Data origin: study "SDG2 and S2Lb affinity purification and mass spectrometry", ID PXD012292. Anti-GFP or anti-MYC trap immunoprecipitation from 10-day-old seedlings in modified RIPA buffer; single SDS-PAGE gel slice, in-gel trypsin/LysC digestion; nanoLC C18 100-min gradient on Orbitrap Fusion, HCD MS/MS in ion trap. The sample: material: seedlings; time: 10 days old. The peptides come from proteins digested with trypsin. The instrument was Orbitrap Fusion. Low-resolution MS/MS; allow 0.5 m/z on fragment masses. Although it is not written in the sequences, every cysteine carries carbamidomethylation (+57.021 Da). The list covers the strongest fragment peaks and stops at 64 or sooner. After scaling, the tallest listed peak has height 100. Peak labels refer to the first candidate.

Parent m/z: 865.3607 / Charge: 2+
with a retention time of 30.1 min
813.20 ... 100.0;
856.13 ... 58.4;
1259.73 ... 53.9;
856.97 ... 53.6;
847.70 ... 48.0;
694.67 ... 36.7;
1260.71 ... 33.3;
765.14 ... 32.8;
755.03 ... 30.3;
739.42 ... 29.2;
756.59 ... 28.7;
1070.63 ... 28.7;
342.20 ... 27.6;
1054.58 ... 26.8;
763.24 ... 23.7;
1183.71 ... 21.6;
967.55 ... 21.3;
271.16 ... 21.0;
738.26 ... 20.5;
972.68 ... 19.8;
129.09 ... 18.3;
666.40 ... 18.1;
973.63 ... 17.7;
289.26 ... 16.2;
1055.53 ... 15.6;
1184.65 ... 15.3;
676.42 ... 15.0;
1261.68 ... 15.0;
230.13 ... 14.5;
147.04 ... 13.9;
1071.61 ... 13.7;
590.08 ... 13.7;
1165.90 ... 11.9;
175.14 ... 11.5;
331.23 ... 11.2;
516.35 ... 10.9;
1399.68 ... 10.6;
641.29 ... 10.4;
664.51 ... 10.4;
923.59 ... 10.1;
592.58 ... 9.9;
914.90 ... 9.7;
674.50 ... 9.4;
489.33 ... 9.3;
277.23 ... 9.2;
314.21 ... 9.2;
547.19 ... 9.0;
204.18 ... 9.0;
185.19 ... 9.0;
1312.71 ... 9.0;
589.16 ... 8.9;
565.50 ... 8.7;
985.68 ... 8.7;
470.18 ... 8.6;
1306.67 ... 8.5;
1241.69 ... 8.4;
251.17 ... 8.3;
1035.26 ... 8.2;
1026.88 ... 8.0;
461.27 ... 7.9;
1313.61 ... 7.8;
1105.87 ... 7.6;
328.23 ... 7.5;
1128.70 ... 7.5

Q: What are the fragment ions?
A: 175.14 = y1 +R, 289.26 = y2 +N, 516.35 = y4 +NI, 1183.71 = y10, 592.58 = y10++, 1312.71 = y11 +E, 1399.68 = y12 +S, 230.13 = b2 +ND, 331.23 = b3 +T, 547.19 = b5 +SE, 271.16 = y2-H2O, 314.21 = b3-NH3, 676.42 = y5 or b6, 763.24 = b7 or y6, 967.55 = y8 or b9, 1054.58 = y9 or b10, 856.13 = p-H2O++, 1184.65 = y10 M+1, 1313.61 = y11 M+1

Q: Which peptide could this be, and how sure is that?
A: NDTSEESFGSCNINR - confident, 99%

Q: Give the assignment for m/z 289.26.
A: The peak at m/z 289.26 is the ion y2, which here means the last 2 residues (NR), charge 1+.

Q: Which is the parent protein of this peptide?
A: Protein Ycf2 (ycf2-A, P56786), residues 120 to 134; the same sequence is also encoded elsewhere (other genes: 1).

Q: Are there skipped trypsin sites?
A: The peptide contains none.

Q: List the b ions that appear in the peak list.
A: b2, b3 and b5.